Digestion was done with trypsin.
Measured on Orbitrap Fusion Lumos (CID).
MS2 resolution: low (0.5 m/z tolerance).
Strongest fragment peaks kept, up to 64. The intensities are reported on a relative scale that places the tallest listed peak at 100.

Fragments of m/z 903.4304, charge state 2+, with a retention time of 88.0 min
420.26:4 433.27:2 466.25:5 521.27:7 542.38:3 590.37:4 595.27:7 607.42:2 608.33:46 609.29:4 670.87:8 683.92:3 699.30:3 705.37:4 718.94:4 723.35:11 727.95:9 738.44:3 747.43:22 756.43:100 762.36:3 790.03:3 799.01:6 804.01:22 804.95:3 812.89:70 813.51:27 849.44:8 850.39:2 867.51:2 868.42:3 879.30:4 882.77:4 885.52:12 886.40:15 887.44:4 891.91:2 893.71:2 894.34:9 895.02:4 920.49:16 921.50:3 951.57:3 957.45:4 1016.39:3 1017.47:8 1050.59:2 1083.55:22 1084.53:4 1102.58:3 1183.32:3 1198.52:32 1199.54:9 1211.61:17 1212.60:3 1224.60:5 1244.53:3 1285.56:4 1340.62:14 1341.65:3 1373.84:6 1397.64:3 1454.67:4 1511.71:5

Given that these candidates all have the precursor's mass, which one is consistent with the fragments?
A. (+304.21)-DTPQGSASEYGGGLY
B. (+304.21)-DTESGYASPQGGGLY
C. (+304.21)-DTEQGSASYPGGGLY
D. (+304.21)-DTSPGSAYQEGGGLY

Candidate D: (+304.21)-DTSPGSAYQEGGGLY. Matching the b and y ions to the spectrum gives 8 for A, 11 for B, 9 for C and 20 for D.

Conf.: 0.99
Annotated peaks: y5 at 466.25; y6 +E at 595.27; y7 +Q at 723.35; y8 +Y at 886.40; y9 +A at 957.45; y12 +PGS at 1198.52; y13 +S at 1285.56; b1 +(+304.21)-D at 420.26; b2 +T at 521.27; b3 +S at 608.33; b5 +PG at 762.36; b6 +S at 849.44; b7 +A at 920.49; b8 +Y at 1083.55; b9 +Q at 1211.61; b10 +E at 1340.62; b11 +G at 1397.64; b12 +G at 1454.67; b13 +G at 1511.71; y8-H2O at 868.42; b3-H2O at 590.37; precursor-H2O²⁺ at 894.34; b3 M+1 at 609.29; b6 M+1 at 850.39; y8 M+1 at 887.44; b7 M+1 at 921.50; y12 M+1 at 1199.54; b9 M+1 at 1212.60; b10 M+1 at 1341.65